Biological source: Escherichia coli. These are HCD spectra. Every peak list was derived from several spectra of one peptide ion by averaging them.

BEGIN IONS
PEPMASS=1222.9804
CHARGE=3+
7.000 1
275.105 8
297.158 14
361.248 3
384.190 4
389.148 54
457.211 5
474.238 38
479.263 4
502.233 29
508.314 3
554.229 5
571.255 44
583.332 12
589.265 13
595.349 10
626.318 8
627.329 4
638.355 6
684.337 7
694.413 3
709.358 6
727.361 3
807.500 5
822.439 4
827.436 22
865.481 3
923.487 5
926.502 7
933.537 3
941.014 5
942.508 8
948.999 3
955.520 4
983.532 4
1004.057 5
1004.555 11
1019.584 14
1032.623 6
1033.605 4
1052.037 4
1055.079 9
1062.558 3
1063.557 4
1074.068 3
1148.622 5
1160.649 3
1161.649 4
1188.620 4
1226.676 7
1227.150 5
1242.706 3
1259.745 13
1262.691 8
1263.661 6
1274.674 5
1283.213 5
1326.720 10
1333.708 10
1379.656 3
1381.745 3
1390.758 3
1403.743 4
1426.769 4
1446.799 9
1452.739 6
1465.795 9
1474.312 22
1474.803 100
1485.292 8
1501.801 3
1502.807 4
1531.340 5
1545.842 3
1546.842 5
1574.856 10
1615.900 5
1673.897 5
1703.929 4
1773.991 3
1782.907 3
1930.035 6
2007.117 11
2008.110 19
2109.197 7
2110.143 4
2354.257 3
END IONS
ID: QYNISLPAQSLETLTPHVQVIAN[+0.9840]EPDLVSFLTK (95%)
Mods: deamidation on N23
Elemental formula: C166H264N40O53
Theoretical neutral mass: 3665.9192 Da
Intensity explained: 50%
Bond coverage: 19 of 32
Ion assignments: 361.248 = y3, 508.314 = y4, 595.349 = y5, 694.413 = y6, 807.500 = y7, 1019.584 = y9, 1148.622 = y10, 1263.661 = y11, 1546.842 = y14, 1773.991 = y16, 2008.110 = y18, 1004.555 = y18++, 1055.079 = y19++, 1226.676 = y22++, 1283.213 = y23++, 1326.720 = y24++, 1390.758 = y25++, 1474.803 = y27++, 1531.340 = y28++, 1574.856 = y29++, 1274.674 = y23-NH3++, 1381.745 = y25-H2O++, 1465.795 = y27-H2O++, 275.105 = b2-NH3, 389.148 = b3-NH3, 502.233 = b4-NH3, 589.265 = b5-NH3, 1052.037 = b19-H2O++, 297.158 = internal-PAQ, 384.190 = internal-PAQS, 626.318 = internal-PAQSLE, 627.329 = internal-PAQSLE 13C